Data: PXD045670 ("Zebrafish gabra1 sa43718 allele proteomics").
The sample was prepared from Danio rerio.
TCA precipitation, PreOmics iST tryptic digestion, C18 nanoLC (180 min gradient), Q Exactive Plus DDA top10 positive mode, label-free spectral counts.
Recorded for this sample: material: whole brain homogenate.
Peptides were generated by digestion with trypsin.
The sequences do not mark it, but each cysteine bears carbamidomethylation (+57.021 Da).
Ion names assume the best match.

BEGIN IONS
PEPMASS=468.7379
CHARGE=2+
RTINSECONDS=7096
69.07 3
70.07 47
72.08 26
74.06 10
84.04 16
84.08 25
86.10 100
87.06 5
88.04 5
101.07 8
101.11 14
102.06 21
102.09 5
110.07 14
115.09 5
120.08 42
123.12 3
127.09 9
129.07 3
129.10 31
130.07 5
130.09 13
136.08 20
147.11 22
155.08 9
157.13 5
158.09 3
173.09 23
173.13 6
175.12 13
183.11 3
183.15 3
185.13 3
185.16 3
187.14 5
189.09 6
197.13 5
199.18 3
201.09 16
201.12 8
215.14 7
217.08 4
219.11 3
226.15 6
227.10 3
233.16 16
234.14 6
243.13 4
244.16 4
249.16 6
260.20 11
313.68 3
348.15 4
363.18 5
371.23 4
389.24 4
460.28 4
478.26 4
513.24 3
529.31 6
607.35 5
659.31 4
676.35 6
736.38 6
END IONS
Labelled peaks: 147.11: y1 +K, 260.20: y2 +L, 389.24: y3 +E, 460.28: y4 +A, 607.35: y5 +F, 736.38: y6 +E, 201.09: b2 +AE, 129.10: y1-H2O, 130.09: y1-NH3, 371.23: y3-H2O, 173.09: a2, 348.15: int EFA, 84.04: imm(E-H2O), 84.08: imm(K-NH3), 86.10: imm(L/I), 101.11: imm(K), 102.06: imm(E), 120.08: imm(F)
Rank 1: AEEFAELK, probability 99%
Modifications: none
Formula: C42H65N9O15
Monoisotopic mass: 935.4600 Da
Share of listed intensity explained: 52%
Cleavages seen: 6 of 7
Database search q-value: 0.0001
Protein match: Pre-rRNA 2'-O-ribose RNA methyltransferase FTSJ3 isoform X1 (ftsj3, A0AC58IDS8)
Protein's organism: Danio rerio
Measured neutral mass: 935.461 Da
Residues whose order the peaks leave open: A1-E2